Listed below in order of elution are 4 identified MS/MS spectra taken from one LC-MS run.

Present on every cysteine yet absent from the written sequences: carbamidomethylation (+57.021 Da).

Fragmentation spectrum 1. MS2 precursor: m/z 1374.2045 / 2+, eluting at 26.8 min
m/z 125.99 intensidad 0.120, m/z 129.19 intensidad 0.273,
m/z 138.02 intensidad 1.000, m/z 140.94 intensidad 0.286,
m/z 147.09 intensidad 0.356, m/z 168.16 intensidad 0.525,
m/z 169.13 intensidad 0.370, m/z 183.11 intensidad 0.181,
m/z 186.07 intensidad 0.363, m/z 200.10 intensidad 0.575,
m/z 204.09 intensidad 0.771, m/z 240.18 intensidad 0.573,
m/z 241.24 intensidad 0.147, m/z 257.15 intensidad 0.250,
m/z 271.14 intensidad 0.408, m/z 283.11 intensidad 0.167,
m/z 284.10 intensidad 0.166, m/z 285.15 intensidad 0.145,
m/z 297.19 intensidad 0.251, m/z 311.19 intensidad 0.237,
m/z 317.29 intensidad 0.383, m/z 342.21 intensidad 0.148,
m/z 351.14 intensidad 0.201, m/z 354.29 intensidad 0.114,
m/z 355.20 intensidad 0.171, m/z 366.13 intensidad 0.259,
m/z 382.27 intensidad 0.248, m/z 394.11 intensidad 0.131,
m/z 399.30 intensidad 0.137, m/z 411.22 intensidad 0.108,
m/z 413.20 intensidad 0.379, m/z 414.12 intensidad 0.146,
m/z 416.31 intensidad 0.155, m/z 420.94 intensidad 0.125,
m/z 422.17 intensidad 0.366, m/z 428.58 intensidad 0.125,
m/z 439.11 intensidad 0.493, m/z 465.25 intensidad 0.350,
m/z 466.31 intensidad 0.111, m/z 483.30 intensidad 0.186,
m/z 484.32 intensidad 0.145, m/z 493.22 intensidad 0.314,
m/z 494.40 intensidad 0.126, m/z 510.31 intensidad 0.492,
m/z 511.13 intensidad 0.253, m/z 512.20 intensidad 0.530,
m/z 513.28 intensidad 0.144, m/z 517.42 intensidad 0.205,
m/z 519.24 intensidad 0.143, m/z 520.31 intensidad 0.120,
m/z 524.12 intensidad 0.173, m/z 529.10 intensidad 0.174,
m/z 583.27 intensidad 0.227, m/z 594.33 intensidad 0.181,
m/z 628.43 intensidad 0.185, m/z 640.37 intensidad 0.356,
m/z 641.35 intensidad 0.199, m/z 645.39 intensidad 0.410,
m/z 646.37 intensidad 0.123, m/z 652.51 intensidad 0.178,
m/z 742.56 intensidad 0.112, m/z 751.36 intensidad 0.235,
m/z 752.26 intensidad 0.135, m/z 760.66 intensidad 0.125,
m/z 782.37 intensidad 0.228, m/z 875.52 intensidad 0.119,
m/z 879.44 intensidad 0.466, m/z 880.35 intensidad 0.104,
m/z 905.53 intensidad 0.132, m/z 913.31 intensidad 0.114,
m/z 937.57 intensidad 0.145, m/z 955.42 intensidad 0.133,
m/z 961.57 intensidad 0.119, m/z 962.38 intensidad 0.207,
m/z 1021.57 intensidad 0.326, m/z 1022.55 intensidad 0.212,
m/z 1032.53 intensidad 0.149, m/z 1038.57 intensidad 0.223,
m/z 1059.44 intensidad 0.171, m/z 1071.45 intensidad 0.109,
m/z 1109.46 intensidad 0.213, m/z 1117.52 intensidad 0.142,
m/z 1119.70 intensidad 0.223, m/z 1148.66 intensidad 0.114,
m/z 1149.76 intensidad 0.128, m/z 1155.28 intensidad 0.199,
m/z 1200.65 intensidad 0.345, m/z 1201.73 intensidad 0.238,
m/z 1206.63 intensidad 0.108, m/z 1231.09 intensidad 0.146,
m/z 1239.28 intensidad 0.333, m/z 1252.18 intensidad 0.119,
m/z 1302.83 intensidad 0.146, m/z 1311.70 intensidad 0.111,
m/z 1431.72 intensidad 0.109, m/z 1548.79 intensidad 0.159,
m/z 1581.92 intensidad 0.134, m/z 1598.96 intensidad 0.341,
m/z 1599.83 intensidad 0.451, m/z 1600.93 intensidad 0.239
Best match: AQAPAAPADEVKPAETPAANSDQTVAVK (99%)
Chemical formula: C117H191N33O43 | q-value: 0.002
Peak identities: {"147.09": "y1", "317.29": "y3", "416.31": "y4", "517.42": "y5", "645.39": "y6", "961.57": "y9", "1032.53": "y10", "1200.65": "y12", "751.36": "y15(2+)", "1598.96": "y16", "1119.70": "y22(2+)", "1155.28": "y23(2+)", "1239.28": "y25(2+)", "200.10": "b2", "271.14": "b3", "439.11": "b5", "510.31": "b6", "1021.57": "b11", "129.19": "y1-H2O", "399.30": "y4-NH3", "183.11": "b2-NH3", "351.14": "b4-NH3", "422.17": "b5-NH3", "493.22": "b6-NH3", "411.22": "a5", "494.40": "b6-NH3 13C", "646.37": "y6 13C", "1022.55": "b11 13C", "1201.73": "y12 13C"}

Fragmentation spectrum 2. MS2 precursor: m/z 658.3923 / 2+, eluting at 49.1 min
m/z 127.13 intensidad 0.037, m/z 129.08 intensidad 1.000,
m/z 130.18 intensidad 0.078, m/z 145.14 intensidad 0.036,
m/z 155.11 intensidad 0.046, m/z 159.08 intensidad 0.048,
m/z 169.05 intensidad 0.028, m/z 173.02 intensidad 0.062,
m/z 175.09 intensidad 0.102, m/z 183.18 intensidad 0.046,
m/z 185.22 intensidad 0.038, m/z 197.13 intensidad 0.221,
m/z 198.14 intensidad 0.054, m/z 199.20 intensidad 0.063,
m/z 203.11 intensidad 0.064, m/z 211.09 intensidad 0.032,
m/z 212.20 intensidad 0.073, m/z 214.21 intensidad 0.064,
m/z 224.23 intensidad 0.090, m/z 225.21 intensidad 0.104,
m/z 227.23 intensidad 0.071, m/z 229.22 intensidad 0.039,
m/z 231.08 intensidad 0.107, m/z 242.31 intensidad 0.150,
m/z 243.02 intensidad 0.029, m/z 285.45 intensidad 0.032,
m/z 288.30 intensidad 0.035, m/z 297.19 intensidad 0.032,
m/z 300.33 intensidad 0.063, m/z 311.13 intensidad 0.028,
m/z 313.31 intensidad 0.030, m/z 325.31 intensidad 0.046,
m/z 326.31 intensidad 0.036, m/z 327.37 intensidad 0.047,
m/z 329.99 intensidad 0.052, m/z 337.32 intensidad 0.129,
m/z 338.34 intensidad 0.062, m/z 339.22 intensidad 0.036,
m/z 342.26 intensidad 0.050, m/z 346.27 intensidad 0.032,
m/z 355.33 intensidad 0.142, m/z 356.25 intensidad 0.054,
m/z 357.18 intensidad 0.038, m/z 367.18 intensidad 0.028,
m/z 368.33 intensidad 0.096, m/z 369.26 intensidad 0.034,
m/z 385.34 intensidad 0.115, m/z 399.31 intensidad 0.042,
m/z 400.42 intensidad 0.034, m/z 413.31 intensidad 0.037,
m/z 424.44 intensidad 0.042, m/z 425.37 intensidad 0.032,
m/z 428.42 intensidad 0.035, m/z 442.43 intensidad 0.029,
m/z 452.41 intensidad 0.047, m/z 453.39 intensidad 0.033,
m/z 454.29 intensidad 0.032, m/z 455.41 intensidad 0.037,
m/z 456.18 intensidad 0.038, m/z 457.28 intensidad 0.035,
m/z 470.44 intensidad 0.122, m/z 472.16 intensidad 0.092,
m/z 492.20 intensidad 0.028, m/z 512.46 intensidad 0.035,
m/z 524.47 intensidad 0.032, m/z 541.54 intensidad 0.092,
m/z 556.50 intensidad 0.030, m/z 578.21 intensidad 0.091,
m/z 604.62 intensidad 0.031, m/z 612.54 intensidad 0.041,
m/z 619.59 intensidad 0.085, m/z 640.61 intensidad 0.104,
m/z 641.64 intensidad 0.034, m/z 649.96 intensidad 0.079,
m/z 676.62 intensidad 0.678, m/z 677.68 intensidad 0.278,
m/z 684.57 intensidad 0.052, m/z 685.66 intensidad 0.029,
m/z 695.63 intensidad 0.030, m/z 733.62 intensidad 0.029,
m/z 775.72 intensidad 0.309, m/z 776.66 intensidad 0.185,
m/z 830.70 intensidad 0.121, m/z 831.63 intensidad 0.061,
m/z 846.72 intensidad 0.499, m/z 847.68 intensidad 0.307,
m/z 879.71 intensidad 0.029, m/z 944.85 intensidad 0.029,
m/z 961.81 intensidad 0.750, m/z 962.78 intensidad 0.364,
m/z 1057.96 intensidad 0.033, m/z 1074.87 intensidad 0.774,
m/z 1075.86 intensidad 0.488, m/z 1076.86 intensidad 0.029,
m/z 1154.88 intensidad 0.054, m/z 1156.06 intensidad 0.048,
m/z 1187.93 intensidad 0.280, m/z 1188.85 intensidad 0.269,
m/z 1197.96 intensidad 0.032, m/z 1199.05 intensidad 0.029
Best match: KLIDAVGFSPLR (99%)
Chemical formula: C61H102N16O16 | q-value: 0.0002
Peak identities: {"175.09": "y1", "288.30": "y2", "385.34": "y3", "619.59": "y5", "676.62": "y6", "775.72": "y7", "846.72": "y8", "961.81": "y9", "1074.87": "y10", "1187.93": "y11", "242.31": "b2", "355.33": "b3", "470.44": "b4", "541.54": "b5", "640.61": "b6", "368.33": "y3-NH3", "224.23": "b2-H2O", "225.21": "b2-NH3", "337.32": "b3-H2O", "452.41": "b4-H2O", "524.47": "b5-NH3", "442.43": "a4", "369.26": "y3-NH3 13C", "641.64": "b6 13C", "677.68": "y6 13C", "776.66": "y7 13C", "847.68": "y8 13C", "962.78": "y9 13C", "1075.86": "y10 13C"}

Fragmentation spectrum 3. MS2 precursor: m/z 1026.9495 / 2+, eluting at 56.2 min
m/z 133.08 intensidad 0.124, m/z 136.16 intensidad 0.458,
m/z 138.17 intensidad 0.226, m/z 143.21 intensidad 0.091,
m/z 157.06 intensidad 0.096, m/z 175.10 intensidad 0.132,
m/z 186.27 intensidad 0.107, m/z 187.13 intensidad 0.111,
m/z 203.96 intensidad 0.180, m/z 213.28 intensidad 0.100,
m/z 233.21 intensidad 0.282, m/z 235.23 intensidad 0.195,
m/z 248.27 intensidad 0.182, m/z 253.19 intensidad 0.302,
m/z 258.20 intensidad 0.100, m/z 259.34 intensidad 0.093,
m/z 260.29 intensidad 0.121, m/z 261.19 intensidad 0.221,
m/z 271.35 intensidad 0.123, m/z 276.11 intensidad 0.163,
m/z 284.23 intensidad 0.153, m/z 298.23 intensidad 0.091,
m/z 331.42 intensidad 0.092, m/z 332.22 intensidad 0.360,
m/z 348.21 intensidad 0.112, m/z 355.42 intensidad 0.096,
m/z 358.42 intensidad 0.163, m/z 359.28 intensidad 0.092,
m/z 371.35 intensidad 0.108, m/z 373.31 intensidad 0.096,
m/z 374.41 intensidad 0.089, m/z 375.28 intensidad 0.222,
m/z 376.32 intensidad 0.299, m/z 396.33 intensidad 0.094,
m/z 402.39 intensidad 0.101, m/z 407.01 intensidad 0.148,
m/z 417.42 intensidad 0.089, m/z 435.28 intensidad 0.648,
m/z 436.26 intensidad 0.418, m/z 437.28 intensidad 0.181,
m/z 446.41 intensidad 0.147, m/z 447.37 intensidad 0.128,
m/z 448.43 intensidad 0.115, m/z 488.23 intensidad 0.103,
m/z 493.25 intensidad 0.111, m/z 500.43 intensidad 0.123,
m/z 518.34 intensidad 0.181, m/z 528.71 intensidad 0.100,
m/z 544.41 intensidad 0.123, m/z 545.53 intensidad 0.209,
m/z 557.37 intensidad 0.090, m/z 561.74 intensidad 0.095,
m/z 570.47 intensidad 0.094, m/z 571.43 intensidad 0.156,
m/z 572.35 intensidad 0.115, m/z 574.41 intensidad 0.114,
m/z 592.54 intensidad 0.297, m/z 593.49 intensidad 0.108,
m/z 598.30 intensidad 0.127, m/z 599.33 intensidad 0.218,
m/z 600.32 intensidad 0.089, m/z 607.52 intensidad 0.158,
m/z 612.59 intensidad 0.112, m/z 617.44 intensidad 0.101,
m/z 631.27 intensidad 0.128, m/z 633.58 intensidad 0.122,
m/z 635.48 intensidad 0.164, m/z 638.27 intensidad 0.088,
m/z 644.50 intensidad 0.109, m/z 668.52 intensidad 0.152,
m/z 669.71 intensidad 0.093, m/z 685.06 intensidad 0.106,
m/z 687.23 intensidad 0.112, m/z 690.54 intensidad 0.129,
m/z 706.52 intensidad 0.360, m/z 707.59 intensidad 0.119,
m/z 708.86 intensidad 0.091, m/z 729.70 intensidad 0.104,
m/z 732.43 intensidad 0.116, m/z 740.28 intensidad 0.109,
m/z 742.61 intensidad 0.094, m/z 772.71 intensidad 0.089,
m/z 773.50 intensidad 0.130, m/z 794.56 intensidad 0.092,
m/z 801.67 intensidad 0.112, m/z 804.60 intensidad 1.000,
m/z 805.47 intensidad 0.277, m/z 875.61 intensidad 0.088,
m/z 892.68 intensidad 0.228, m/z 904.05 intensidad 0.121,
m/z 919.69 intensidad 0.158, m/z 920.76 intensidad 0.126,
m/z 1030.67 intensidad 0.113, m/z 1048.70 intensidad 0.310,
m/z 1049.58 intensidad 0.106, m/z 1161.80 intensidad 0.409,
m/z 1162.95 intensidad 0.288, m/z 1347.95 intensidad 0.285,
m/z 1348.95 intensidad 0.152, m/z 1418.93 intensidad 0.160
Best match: VCDPYAWLEDPDSEQTK (99%)
Chemical formula: C89H129N21O33S | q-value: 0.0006
Peak identities: {"248.27": "y2", "376.32": "y3", "592.54": "y5", "804.60": "y7", "919.69": "y8", "1048.70": "y9", "1161.80": "y10", "1347.95": "y11", "1418.93": "y12", "260.29": "b2", "375.28": "b3", "635.48": "b5", "706.52": "b6", "892.68": "b7", "690.54": "y6-NH3", "1030.67": "y9-H2O", "617.44": "b5-H2O", "607.52": "a5", "136.16": "immonium Y", "593.49": "y5 13C", "805.47": "y7 13C", "1049.58": "y9 13C", "1162.95": "y10 13C", "1348.95": "y11 13C"}

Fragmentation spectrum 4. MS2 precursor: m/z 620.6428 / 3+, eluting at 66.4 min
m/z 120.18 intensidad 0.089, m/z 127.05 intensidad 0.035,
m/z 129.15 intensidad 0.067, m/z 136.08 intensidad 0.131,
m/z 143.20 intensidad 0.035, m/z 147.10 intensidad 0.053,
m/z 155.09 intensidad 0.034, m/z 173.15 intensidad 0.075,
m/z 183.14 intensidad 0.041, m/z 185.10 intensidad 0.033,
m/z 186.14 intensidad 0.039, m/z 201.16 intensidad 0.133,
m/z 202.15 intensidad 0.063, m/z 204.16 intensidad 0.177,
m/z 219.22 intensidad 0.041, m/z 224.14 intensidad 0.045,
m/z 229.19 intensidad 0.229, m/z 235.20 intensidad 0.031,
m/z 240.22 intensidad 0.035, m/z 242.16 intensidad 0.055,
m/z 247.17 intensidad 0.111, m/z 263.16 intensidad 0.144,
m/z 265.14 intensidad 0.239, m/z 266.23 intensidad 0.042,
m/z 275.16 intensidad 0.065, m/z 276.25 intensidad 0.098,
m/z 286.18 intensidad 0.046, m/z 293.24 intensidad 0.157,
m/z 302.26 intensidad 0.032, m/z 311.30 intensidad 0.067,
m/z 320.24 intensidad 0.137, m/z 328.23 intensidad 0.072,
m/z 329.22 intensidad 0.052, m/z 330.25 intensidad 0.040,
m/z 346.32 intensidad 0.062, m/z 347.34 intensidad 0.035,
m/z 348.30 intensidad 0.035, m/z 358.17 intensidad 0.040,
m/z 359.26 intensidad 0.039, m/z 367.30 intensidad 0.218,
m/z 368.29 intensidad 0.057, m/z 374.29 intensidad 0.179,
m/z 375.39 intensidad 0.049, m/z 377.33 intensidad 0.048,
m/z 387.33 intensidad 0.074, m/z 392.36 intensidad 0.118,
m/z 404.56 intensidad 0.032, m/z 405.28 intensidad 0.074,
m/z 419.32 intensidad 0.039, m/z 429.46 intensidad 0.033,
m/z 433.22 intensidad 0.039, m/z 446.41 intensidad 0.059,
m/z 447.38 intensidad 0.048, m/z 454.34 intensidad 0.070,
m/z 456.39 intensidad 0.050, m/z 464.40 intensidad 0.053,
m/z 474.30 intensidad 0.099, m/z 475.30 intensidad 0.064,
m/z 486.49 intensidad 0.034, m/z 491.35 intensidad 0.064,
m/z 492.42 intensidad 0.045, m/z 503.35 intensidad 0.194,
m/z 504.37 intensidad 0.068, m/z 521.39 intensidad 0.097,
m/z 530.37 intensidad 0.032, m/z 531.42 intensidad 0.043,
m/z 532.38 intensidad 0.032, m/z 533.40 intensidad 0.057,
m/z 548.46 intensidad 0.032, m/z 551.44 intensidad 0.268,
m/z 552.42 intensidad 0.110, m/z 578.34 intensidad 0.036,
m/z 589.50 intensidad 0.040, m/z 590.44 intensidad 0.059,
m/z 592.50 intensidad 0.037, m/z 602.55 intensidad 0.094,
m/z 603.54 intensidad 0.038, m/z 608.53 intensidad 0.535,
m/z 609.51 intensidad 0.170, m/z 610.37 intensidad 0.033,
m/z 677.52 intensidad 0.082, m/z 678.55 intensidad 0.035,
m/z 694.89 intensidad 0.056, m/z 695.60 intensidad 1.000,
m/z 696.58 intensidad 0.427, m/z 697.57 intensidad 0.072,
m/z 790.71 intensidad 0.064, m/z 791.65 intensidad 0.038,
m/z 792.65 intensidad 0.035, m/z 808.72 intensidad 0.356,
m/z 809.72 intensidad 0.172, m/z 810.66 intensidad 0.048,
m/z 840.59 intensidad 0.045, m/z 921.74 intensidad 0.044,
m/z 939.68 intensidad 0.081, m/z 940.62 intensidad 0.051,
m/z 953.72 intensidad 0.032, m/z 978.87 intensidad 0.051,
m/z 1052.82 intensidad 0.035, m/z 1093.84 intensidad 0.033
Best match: EYVEVFDGLLSGPSYGK (99%)
Chemical formula: C86H126N18O28 | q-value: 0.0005
Peak identities: {"204.16": "y2", "367.30": "y3", "454.34": "y4", "551.44": "y5", "608.53": "y6", "695.60": "y7", "808.72": "y8", "921.74": "y9", "1093.84": "y11", "293.24": "b2", "392.36": "b3", "521.39": "b4", "939.68": "b8", "677.52": "y7-H2O", "374.29": "b3-H2O", "503.35": "b4-H2O", "602.55": "b5-H2O", "265.14": "a2", "276.25": "y5(2+) or b2-NH3", "120.18": "immonium F", "136.08": "immonium Y", "368.29": "y3 13C", "375.39": "b3-H2O 13C", "504.37": "b4-H2O 13C", "552.42": "y5 13C", "603.54": "b5-H2O 13C", "609.51": "y6 13C", "696.58": "y7 13C", "809.72": "y8 13C", "940.62": "b8 13C"}

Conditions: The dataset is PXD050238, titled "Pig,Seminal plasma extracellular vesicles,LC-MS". The sample was prepared from Sus scrofa domesticus. Sample details: strain: Yorkshire; material: seminal plasma extracellular vesicles; extract: ultracentrifugation-isolated vesicles, urea lysis, FASP trypsin digest. Protease: trypsin. Fragmentation: HCD; instrument: Orbitrap Fusion. Expect fragment mass errors of up to 0.5 m/z.